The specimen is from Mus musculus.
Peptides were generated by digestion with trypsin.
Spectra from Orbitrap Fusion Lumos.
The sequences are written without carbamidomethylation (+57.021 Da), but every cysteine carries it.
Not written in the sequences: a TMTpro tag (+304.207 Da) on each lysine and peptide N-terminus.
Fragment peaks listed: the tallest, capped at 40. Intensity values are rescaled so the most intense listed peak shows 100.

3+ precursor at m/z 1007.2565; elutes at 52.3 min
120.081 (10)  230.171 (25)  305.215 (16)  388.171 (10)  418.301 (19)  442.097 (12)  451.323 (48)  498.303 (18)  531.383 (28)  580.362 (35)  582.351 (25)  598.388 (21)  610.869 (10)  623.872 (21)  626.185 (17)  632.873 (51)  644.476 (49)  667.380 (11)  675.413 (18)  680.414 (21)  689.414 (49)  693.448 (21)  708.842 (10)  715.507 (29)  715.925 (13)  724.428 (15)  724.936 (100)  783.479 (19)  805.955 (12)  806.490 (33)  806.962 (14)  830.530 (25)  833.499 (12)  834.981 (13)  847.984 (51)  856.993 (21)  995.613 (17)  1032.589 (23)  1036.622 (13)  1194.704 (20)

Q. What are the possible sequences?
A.
* KEEPATLAYTISATELLEK (prob. 0.99)

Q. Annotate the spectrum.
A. 451.32 = y(1) +K; 580.36 = y(2) +E; 693.45 = y(3) +L; 1036.62 = y(6) +TEL; 1194.70 = y(8) +SA; 995.61 = b(3) +KEE; 498.30 = b(3)^2; 582.35 = b(5)^2 +PA; 632.87 = b(6)^2 +T; 689.41 = b(7)^2 +L; 724.94 = b(8)^2 +A; 856.99 = b(10)^2 +YT; 623.87 = b(6)-H2O^2; 680.41 = b(7)-H2O^2; 715.93 = b(8)-H2O^2; 847.98 = b(10)-H2O^2; 305.22 = tag ion

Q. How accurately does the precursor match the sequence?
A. From the calculated m/z, 1007.2510, an error of +5.5 ppm follows.